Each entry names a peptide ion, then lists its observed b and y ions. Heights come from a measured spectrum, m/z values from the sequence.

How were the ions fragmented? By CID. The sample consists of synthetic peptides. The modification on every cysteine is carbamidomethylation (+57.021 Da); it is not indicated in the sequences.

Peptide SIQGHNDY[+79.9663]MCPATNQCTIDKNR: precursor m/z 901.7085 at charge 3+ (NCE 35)
262.135 30 b5++
289.162 80 y2
323.188 10 y5++
329.182 50 b3
373.711 70 y6++
376.670 20 b7++
386.203 60 b4
417.257 779 y3
453.727 110 y7++
498.185 50 b8++
517.756 100 y8++
523.262 30 b5
532.284 300 y4
574.777 200 y9++
625.301 430 y10++
637.305 150 b6
643.720 130 b10++
645.368 130 y5
660.820 120 y11++
692.247 190 b11++
709.346 999 y12++
727.765 60 b12++
746.416 380 y6
752.332 410 b7
778.289 200 b13++
789.362 480 y13++
835.310 150 b14++
854.882 150 y14++
906.446 80 y7
976.397 350 y15++
979.355 80 b16++
995.362 150 b8
1029.879 40 b17++
1033.910 110 y16++
1034.505 330 y8
1086.421 170 b18++
1090.932 480 y17++
1126.402 280 b9
1143.934 160 b19++
1148.548 320 y9
1159.461 110 y18++
1187.972 679 y19++
1207.982 30 b20++
1249.595 120 y10
1252.001 60 y20++
1286.433 669 b10
1320.632 80 y11
1383.486 30 b11
1417.685 170 y12
1454.523 110 b12
1555.571 30 b13
1669.614 40 b14

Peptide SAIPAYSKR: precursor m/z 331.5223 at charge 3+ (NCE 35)
159.076 110 b2
272.160 50 b3
361.203 589 y6++
417.745 999 y7++
453.264 50 y8++

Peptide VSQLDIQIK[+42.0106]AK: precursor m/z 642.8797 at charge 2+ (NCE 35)
218.150 90 y2
315.166 140 b3
388.255 390 y3
428.250 190 b4
429.258 20 y7++
501.340 390 y4
543.277 220 b5
549.830 480 y9++
593.346 200 y10++
629.398 619 y5
656.361 160 b6
742.482 430 y6
784.420 190 b7
857.509 999 y7
897.504 210 b8
970.593 589 y8
1067.609 210 b9
1098.652 60 y9
1138.647 170 b10
1185.684 20 y10

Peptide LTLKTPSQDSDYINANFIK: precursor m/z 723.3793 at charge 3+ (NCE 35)
215.139 20 b2
260.197 40 y2
261.158 10 y4++
328.223 10 b3
353.698 10 y6++
407.265 130 y3
410.240 70 y7++
435.258 30 b8++
456.318 40 b4
491.771 120 y8++
492.772 100 b9++
521.308 250 y4
536.288 60 b10++
549.285 40 y9++
557.366 100 b5
592.345 250 y5
593.801 320 b11++
650.314 40 y11++
654.419 20 b6
675.333 559 b12++
706.388 999 y6
714.344 260 y12++
731.875 50 b13++
741.451 40 b7
757.860 20 y13++
788.896 110 b14++
806.386 60 y14++
819.472 679 y7
824.415 170 b15++
856.910 70 y15++
869.509 90 b8
881.436 120 b16++
920.957 30 y16++
977.499 370 y17++
982.536 230 y8
984.536 120 b9
1011.513 300 b18++
1028.023 50 y18++
1071.568 40 b10
1097.563 130 y9
1184.595 70 y10
1186.595 150 b11
1299.622 40 y11
1349.658 60 b12

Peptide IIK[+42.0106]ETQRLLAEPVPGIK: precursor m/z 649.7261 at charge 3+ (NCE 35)
199.144 40 b3++
227.175 40 b2
305.700 30 y6++
314.189 20 b5++
397.281 110 b3
405.740 20 y8++
414.271 210 y4
456.269 350 b7++
462.282 20 y9++
512.811 749 b8++
513.340 240 y5
526.324 40 b4
569.353 819 b9++
596.874 70 y11++
604.872 539 b10++
610.392 999 y6
627.371 40 b5
660.904 110 y12++
669.393 470 b11++
711.427 130 y13++
717.919 20 b12++
739.435 410 y7
755.430 10 b6
767.454 140 b13++
775.949 350 y14++
810.472 939 y8
815.980 10 b14++
844.491 10 b15++
861.001 569 y15++
901.033 130 b16++
911.531 60 b7
917.543 40 y16++
923.556 170 y9
1024.615 170 b8
1036.640 10 y10
1137.699 90 b9
1208.736 40 b10
1337.779 40 b11

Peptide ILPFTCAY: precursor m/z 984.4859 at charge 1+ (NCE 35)
514.197 30 y4
572.344 20 b5
732.375 70 b6
758.318 999 y6
803.412 210 b7

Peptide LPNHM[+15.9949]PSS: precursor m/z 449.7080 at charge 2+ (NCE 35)
211.144 50 b2
290.135 350 y3
305.144 20 b5++
344.640 20 y6++
353.671 80 b6++
393.166 859 y7++
397.187 999 b7++
437.170 120 y4
462.246 90 b4
574.229 30 y5
609.281 420 b5
688.272 140 y6
706.334 10 b6
785.325 110 y7
793.366 40 b7

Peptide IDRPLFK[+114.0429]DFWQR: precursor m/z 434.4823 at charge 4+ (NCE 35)
175.119 20 y1
298.182 10 b5++
303.178 90 y2
318.666 50 y4++
367.201 30 b8+++
371.716 20 b6++
385.219 10 b3
416.224 40 b9+++
478.251 40 b10+++
482.272 20 b4
489.257 100 y3
492.785 10 b7++
497.249 90 y6++
502.937 170 y10+++
541.279 999 y11+++
550.298 50 b8++
570.783 50 y7++
595.356 30 b5
623.833 10 b9++
627.325 20 y8++
636.325 30 y4
742.425 10 b6
751.352 30 y5

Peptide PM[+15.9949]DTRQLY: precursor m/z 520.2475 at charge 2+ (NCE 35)
182.081 285 y1
245.095 143 b2
295.165 55 y2
309.139 22 b5++
340.690 22 y5++
360.122 121 b3
373.169 209 b6++
398.203 220 y6++
423.224 22 y3
429.711 999 b7++
461.170 33 b4
471.721 55 y7++
579.325 33 y4
617.271 66 b5
680.373 154 y5
745.330 88 b6
795.400 428 y6
858.414 406 b7
942.435 88 y7

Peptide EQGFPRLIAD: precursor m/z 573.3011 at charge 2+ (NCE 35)
205.082 100 y2
258.108 20 b2
318.166 20 y3
416.240 380 y7++
431.250 10 y4
444.751 380 y8++
462.198 160 b4
471.264 50 b8++
506.782 180 b9++
587.351 20 y5
684.404 999 y6
831.472 20 y7
888.494 110 y8
941.520 40 b8

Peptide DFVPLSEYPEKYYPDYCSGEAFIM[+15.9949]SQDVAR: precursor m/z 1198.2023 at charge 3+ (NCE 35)
345.224 20 y3
362.171 30 b3
460.251 70 y4
541.769 10 y9++
572.308 20 b5
588.310 40 y5
641.808 10 y11++
659.340 20 b6
670.319 20 y12++
675.342 220 y6
713.835 20 y13++
788.383 30 b7
793.851 50 y14++
816.385 60 b13++
822.377 380 y7
875.382 70 y15++
922.425 20 b15++
932.896 30 y16++
935.461 440 y8
951.446 120 b8
981.422 999 y17++
1003.957 30 b16++
1048.499 20 b9
1062.954 100 y18++
1082.530 460 y9
1083.972 320 b17++
1127.488 70 b18++
1144.485 90 y19++
1153.567 340 y10
1155.999 110 b19++
1177.541 110 b10
1220.520 40 b20++
1256.038 160 b21++
1273.054 40 y21++
1282.610 60 y11
1305.636 20 b11
1321.581 539 y22++
1329.573 230 b22++
1339.631 120 y12
1386.115 220 b23++
1403.112 320 y23++
1426.663 160 y13
1459.632 170 b24++
1467.633 100 y24++
1468.699 180 b12
1503.148 60 b25++
1511.150 190 y25++
1567.692 100 y26++
1586.694 100 y14
1616.218 949 y27++
1624.691 40 b27++
1631.763 460 b13
1665.752 60 y28++
1674.225 180 b28++
1709.744 80 b29++
1749.757 30 y15
1843.843 40 b15
1961.837 40 y17

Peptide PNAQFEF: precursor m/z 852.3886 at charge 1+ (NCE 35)
283.140 80 b3
295.129 30 y2
411.199 330 b4
442.197 80 y3
558.267 450 b5
570.256 80 y4
641.293 120 y5
687.310 999 b6
755.336 40 y6

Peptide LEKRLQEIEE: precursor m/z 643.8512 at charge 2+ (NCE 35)
243.134 140 b2
277.103 50 y2
371.229 80 b3
384.740 40 b6++
390.187 50 y3
449.261 200 b7++
458.740 20 y7++
505.803 400 b8++
519.230 50 y4
522.788 999 y8++
527.330 140 b4
570.325 949 b9++
587.309 230 y9++
760.372 20 y6
768.473 290 b6
897.515 390 b7
916.473 70 y7
1010.599 490 b8
1044.568 70 y8
1139.642 30 b9

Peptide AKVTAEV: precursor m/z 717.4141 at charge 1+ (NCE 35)
247.129 30 y2
299.208 80 b3
318.166 20 y3
400.255 200 b4
419.214 80 y4
471.293 549 b5
518.282 130 y5
600.335 999 b6
646.377 20 y6